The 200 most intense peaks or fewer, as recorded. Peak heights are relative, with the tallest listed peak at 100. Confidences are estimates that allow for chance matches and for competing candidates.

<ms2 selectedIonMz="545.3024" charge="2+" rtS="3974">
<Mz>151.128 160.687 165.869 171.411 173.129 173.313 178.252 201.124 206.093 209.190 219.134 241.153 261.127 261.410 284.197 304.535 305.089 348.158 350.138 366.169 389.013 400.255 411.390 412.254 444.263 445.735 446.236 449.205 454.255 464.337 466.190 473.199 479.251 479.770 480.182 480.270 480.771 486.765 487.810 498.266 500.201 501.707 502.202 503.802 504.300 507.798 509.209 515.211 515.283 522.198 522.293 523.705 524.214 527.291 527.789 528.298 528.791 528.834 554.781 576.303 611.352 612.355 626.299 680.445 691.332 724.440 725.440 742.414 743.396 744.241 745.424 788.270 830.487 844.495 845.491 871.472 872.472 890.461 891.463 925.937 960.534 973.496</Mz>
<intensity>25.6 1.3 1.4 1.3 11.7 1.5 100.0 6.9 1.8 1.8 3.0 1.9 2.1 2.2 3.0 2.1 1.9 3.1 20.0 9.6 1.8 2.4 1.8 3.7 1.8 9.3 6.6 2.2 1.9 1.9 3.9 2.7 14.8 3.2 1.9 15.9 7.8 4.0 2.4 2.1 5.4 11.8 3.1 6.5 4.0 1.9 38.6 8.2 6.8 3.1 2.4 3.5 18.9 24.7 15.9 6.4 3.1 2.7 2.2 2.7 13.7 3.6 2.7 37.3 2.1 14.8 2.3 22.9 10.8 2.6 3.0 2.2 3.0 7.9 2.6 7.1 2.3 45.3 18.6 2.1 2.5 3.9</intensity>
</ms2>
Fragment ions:
219.134 y2+
366.169 y3+
479.251 y4+
498.266 b4+
611.352 b5+
724.440 b6+
871.472 b7+
201.124 y2-H2O+
348.158 y3-H2O+
612.355 b5+ 13C
725.440 b6+ 13C
872.472 b7+ 13C
Proposed peptide: QLQQILM(+15.99)TV [strong, 90%]
Modified residues: oxidation on M7
Monoisotopic mass: 1088.5900 Da
Precursor error: +0.2 ppm
From protein: Coiled-coil domain-containing protein 66 (CCDC66, A2RUB6)
Order taken from the database: Q1-Q4, T8-V9

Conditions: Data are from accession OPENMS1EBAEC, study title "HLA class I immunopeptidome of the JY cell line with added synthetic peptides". Organism: Homo sapiens. The analysis was done without digesting the sample with a protease. Frag. method: CID.